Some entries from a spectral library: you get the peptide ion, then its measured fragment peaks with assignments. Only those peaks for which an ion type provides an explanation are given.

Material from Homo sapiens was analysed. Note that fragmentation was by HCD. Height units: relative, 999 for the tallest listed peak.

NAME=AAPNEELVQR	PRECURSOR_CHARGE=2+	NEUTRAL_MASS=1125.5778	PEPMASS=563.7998
m/z	Relative	assignment
115.087	68	a2
143.082	54	b2
175.120	96	y1
184.109	35	internal PN-CO
212.104	175	internal PN
244.094	14	internal NE
286.152	15	y2-NH3
303.179	100	y2
341.147	78	internal PNE
402.247	139	y3
470.190	41	internal PNEE
483.757	58	y8-H2O++
484.249	151	y8-NH3++
492.762	999	y8++
515.332	178	y4
528.278	29	y9++
583.278	27	internal PNEEL
644.376	191	y5
682.345	11	internal PNEELV
755.406	11	y6-H2O
773.419	318	y6
870.431	64	y7-NH3
887.462	364	y7
984.515	193	y8
Match probability: 99%

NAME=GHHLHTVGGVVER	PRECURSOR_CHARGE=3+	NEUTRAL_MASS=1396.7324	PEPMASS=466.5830
m/z	Relative	assignment
251.149	205	internal HL
291.647	93	b5++
304.164	32	y2
314.134	118	b3-H2O
332.145	71	b3
333.166	209	b6-H2O++
342.171	152	b6++
382.701	48	b7-H2O++
386.204	32	y3-NH3
391.705	35	b7++
403.230	111	y3
445.229	69	b4
460.579	150	precursor-H2O+++
468.255	99	y9-H2O++
477.261	48	y9++
502.300	29	y4
524.799	52	y10-H2O++
554.295	42	a5
559.319	130	y5
582.287	51	b5
593.326	96	y11-H2O++
602.332	91	y11++
616.339	999	y6
665.321	34	b6-H2O
715.407	309	y7
798.437	32	y8-H2O
816.454	147	y8
935.494	57	y9-H2O
953.513	140	y9
Match probability: 99%

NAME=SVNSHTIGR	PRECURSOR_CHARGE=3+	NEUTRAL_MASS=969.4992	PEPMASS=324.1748
m/z	Relative	assignment
110.072	329	imm. H
158.093	28	y1-NH3
159.114	999	a2
174.088	59	internal NS-CO
175.120	100	y1
187.109	92	b2
202.083	26	internal NS
225.099	69	internal SH
232.142	90	y2
239.115	25	internal HT
283.165	166	y5-H2O++
292.171	187	y5++
326.681	117	y6-H2O++
335.687	96	y6++
345.226	121	y3
383.703	92	y7-H2O++
384.197	102	y7-NH3++
392.708	186	y7++
428.263	29	y4-H2O
446.274	388	y4
583.334	123	y5
670.367	56	y6
Match probability: 99%